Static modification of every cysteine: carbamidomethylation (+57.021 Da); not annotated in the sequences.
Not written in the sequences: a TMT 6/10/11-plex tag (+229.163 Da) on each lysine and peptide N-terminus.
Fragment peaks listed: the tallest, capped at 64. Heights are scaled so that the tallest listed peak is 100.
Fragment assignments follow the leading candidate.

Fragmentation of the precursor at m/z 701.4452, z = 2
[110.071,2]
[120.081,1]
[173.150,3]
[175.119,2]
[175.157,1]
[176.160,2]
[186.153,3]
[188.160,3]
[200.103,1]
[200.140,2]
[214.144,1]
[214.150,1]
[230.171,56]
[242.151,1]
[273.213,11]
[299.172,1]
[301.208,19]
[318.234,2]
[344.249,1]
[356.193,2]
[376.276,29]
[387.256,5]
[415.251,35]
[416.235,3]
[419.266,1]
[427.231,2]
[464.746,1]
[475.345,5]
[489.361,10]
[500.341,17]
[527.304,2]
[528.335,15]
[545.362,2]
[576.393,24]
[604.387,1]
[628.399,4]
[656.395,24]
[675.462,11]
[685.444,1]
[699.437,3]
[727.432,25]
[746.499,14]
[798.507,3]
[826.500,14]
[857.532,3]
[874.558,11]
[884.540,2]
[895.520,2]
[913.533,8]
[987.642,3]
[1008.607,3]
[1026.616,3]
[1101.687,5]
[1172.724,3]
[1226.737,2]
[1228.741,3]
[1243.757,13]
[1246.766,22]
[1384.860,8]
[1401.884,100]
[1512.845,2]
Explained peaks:
200.103: int. QA
230.171: whole tag
242.151: int. IQ
273.213: a(1)
299.172: int. QAV
301.208: b(1)
356.193: int. NIQ
376.276: y(1)
387.256: a(2)
415.251: b(2)
427.231: int. NIQA
489.361: y(2)
500.341: a(3)
528.335: b(3)
576.393: y(3)
628.399: a(4)
656.395: b(4)
675.462: y(4)
699.437: a(5)
727.432: b(5)
746.499: y(5)
798.507: a(6)
826.500: b(6)
857.532: y(6)-NH3
874.558: y(6)
895.520: b(7)-H2O
913.533: b(7)
987.642: y(7)
1008.607: b(8)-H2O
1026.616: b(8)
1101.687: y(8)
1401.884: parent
Ranking: {"ANIQAVSLK": "99%"}
Modified residues: only the fixed ones
Molecular formula: C57[13C]8H114N14[15N]2O17
Theoretical neutral mass: 1400.8757 Da
Mass error: +0.1 ppm
Share of listed intensity explained: 82%
Bonds covered: 8 of 8
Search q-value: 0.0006
Protein's organism: Homo sapiens
Neutral mass: 1400.876 Da

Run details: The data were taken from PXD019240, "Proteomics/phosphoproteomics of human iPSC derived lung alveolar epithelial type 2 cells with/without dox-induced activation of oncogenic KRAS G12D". Taxon: Homo sapiens. Recorded for this sample: strain: iPSC line with NKX2-1 GFP and SFTPC tdTomato reporters; material: iPSC-derived alveolar epithelial type 2 cells; genotype: doxycycline-inducible KRAS G12D in AAVS1; extract: whole proteome; tmt mix: doxycycline vs vehicle. Digestion: trypsin. Measured on Q Exactive HF-X. Fragment m/z values are singly charged equivalents where a charge could be assigned, and as recorded otherwise.